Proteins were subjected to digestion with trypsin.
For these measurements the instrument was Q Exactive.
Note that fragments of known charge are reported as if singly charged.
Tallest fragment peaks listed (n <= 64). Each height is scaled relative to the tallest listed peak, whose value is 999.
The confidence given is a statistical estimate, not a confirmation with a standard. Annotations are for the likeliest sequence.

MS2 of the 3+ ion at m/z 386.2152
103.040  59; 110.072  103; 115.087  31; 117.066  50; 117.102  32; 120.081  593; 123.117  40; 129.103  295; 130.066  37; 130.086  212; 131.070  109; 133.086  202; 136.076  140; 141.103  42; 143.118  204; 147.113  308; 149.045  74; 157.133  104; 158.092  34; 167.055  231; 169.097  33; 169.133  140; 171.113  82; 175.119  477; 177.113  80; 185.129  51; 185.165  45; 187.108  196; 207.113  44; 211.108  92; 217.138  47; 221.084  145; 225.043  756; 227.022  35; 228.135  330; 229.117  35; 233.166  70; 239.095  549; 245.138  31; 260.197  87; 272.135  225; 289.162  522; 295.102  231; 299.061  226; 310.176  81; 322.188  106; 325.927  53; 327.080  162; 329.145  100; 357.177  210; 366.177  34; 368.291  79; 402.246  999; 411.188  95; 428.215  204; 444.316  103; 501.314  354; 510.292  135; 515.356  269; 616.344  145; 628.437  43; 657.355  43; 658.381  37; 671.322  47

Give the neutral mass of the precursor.
1155.624 Da, from (m/z − 1.00728) × 3.

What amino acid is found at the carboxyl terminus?
Arginine, written R.

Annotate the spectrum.
- 175.119: y1
- 289.162: y2
- 402.246: y3
- 501.314: y4
- 616.344: y5
- 228.135: b2
- 357.177: b3
- 428.215: b4
- 158.092: y1-NH3
- 272.135: y2-NH3
- 211.108: b2-NH3
- 411.188: b4-NH3
- 329.145: int QEA

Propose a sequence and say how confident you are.
VQEALDVLNR
Probability: 0.99

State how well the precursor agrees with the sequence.
theoretical_mz=386.2155; error=-0.9 ppm.

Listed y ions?
y1, y2, y3, y4 and y5.

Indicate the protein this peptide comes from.
Polyadenylate-binding protein (Tb09.211.2150, Q38DU2), residues 542 to 551.